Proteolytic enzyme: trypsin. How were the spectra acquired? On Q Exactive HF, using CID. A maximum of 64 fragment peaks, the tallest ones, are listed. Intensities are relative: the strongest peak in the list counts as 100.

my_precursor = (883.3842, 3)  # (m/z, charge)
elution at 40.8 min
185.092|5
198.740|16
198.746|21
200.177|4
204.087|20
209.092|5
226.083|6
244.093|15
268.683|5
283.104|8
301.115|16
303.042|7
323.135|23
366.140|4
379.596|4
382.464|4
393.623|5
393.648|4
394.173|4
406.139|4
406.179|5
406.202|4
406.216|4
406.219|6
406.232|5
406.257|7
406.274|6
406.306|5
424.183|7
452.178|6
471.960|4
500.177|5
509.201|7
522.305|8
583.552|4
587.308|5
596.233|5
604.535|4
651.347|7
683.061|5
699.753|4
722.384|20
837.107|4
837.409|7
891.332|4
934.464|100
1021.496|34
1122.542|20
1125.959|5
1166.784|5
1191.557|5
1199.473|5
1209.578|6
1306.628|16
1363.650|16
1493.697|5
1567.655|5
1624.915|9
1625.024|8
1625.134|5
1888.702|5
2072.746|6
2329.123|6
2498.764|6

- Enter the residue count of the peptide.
  Residue count: 25.

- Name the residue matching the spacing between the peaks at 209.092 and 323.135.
  Observed 114.043, residue mass 114.043, matched to asparagine (N).

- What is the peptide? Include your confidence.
  #1 (-17.03)-QPNEGSSSQEEEGPSTSPDAESLFR (secure, 99%)

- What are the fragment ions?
  185.09	int(PS)
209.09	b2
226.08	int(NE-H2O)
244.09	int(NE)
283.10	int(NEG-H2O)
301.12	int(NEG)
323.14	b3
424.18	a4
452.18	b4
509.20	b5
522.31	y4
596.23	b6
651.35	y5
722.38	y6
837.41	y7
934.46	y8
1021.50	y9
1122.54	y10
1191.56	y11-H2O
1209.58	y11
1306.63	y12
1363.65	y13

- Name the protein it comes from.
  Melanoma-associated antigen 4 (MAGEA4, P43358), residues 83 to 107.

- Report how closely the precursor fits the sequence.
  +5.7 ppm, based on a calculated m/z of 883.3792.